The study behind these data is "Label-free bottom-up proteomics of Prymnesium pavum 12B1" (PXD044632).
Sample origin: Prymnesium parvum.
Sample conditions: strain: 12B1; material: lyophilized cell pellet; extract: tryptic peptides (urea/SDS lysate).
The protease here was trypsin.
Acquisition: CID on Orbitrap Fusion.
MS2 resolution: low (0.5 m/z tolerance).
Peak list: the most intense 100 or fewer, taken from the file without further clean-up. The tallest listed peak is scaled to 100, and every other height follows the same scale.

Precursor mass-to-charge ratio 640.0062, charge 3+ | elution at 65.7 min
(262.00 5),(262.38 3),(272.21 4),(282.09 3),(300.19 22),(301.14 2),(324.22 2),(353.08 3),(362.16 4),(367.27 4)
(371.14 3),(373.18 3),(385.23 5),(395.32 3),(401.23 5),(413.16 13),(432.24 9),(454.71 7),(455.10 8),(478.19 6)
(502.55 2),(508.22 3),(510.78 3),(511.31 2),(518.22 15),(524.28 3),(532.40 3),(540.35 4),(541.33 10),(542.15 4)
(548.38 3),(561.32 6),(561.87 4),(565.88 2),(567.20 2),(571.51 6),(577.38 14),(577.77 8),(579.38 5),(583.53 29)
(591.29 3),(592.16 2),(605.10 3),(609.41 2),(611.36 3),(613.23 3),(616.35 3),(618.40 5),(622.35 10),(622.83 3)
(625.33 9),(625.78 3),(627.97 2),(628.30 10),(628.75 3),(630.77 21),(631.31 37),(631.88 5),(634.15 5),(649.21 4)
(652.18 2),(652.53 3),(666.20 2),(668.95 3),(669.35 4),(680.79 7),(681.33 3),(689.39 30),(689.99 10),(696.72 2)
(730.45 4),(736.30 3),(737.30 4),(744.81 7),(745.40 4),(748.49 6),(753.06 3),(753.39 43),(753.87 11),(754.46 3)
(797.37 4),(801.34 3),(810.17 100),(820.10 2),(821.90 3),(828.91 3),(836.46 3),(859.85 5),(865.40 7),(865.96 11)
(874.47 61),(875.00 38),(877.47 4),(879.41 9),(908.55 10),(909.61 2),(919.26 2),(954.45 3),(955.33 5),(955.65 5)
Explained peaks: {"300.19": "b3", "413.16": "b4", "541.33": "b5", "542.15": "b5+i", "583.53": "y15^3", "625.33": "y11^2", "669.35": "b6", "689.39": "y12^2", "753.39": "y13^2", "797.37": "b7", "810.17": "y14^2", "874.47": "y15^2"}
Best match: GLELQQQTSSLTIKEDK
Probability correct: 0.99
PTMs: none; Molecular formula: C81H140N22O31; Calculated monoisotopic mass: 1917.0055 Da; Matched intensity: 41%; Taxon: Prymnesium parvum; Neutral mass: 1916.997 Da